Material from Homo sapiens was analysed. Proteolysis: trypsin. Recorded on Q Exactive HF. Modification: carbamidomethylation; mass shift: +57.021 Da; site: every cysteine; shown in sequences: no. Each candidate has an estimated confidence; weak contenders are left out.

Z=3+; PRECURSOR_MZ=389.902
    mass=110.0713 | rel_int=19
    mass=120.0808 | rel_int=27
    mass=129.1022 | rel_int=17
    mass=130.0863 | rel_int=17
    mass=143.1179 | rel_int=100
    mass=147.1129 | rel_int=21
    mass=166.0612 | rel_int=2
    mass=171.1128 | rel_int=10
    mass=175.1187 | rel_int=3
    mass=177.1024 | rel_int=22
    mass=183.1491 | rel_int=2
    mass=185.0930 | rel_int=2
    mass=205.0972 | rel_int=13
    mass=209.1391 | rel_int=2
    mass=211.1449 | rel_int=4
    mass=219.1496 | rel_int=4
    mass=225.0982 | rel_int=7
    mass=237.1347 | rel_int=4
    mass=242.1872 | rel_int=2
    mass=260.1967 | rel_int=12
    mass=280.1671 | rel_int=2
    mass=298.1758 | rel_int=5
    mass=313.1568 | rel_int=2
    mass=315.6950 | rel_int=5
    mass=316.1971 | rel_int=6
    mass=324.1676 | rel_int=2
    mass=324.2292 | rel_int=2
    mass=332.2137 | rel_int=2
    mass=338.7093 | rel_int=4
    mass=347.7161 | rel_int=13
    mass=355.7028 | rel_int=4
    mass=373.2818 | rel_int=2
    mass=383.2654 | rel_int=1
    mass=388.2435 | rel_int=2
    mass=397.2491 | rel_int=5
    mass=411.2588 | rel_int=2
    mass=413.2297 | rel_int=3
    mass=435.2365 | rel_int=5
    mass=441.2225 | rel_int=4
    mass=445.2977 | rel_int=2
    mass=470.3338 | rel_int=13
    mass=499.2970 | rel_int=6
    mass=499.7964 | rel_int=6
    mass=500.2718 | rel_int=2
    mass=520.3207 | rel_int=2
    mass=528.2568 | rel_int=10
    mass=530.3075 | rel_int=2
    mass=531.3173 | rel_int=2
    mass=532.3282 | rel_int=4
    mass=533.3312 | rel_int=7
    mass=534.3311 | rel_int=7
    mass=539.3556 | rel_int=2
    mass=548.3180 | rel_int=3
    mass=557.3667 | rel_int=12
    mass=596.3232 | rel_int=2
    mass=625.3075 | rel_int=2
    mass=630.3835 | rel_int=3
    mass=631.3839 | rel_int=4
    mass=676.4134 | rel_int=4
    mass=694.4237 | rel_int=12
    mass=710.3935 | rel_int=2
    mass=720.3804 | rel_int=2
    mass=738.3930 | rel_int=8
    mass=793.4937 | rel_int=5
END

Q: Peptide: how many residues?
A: Its length is 11 residues.

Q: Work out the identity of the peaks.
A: 143.1179 a2, 120.0808 immonium F, 177.1024 internal-GF-CO, 147.1129 y1, 110.0713 immonium H, 129.1022 y1-H2O, 130.0863 y1-NH3, 205.0972 internal-GF, 470.3338 y4, 347.7161 y6++, 557.3667 y5, 260.1967 y2, 694.4237 y6, 171.1128 b2, 225.0982 internal-HS, 499.7964 y9++ iso1, 499.2970 y9++, 397.2491 y7++, 793.4937 y7, 435.2365 internal-HSPL, 298.1758 internal-SPL, 237.1347 internal-VH, 676.4134 y6-H2O, 211.1449 internal-PL, 441.2225 internal-GFVH, 338.7093 y6-H2O++, 324.1676 internal-VHS, 183.1491 internal-PL-CO, 411.2588 internal-SPLL, 539.3556 y5-H2O, 185.0930 internal-SP, 324.2292 internal-PLL, 388.2435 y7-H2O++, 242.1872 y2-H2O, 209.1391 internal-VH-CO, 280.1671 internal-SPL-H2O, 373.2818 y3

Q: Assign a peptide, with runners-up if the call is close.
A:
  AVGFVHSPLLK (probable, 85%)

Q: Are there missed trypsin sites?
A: Zero.

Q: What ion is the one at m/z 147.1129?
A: Peak m/z 147.1129 -> y1: the last residue (K), charge 1+.

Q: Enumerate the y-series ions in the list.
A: y1, y2, y3, y4, y5, y6, y7 and y9.

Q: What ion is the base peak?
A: m/z 143.1179: a2, the first 2 residues (AV), charge 1+, minus CO.